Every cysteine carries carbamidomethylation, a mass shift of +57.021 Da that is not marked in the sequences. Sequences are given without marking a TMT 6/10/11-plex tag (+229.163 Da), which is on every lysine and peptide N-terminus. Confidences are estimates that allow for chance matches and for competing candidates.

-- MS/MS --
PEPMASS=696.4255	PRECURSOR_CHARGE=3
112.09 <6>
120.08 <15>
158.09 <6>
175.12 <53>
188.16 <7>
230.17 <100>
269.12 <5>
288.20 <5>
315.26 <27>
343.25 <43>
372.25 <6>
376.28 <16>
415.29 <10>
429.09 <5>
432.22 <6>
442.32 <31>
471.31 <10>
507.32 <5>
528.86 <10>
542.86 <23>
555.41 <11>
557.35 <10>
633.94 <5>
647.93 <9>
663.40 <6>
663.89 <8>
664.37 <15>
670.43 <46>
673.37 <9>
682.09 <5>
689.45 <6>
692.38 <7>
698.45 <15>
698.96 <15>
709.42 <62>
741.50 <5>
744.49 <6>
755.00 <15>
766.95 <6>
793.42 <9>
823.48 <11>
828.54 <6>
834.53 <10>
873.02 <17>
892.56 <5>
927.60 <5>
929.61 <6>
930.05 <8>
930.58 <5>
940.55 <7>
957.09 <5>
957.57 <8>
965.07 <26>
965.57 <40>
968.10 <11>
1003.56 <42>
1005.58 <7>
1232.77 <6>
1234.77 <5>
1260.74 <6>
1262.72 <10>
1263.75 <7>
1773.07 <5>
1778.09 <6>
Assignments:
230.17,intact tag
709.42,y(10)++
175.12,y(1)
670.43,b(4)
343.25,b(1)
1003.56,y(8)
442.32,b(2)
315.26,a(1)
542.86,b(6)++
873.02,y(13)++
698.96,b(9)++ M+1
755.00,b(10)++
698.45,b(9)++
120.08,imm F
823.48,y(12)++
555.41,b(3)
415.29,internal GK
647.93,b(8)++
793.42,y(6)
158.09,y(1)-NH3
689.45,b(9)-H2O++
112.09,imm R-NH3
432.22,y(3)
828.54,b(11)++
892.56,b(12)++
957.09,b(13)++
Plausible peptides: {"LVIN(deam)GKPITIFQER": "99%"}
PTMs: deamidation on N4; Chemical formula: C91[13C]8H165N21[15N]2O25; Theoretical neutral mass: 2086.2556 Da; Intensity explained: 64%; Bond coverage: 11 of 13; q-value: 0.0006

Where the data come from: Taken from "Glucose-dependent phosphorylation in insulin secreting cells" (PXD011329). The sample was obtained from Rattus norvegicus. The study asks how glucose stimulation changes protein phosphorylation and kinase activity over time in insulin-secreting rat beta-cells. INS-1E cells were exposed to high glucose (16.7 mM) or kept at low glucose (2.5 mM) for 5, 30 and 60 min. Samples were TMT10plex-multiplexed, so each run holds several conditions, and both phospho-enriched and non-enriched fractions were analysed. Conditions of this sample: strain: INS-1E; material: cell lysate; medium: Krebs-Ringer bicarbonate HEPES buffer; multiplexed conditions: high glucose 16.7 mM and low glucose 2.5 mM at 5, 30 and 60 min. The peptides come from proteins digested with trypsin. Run on LTQ Orbitrap Elite.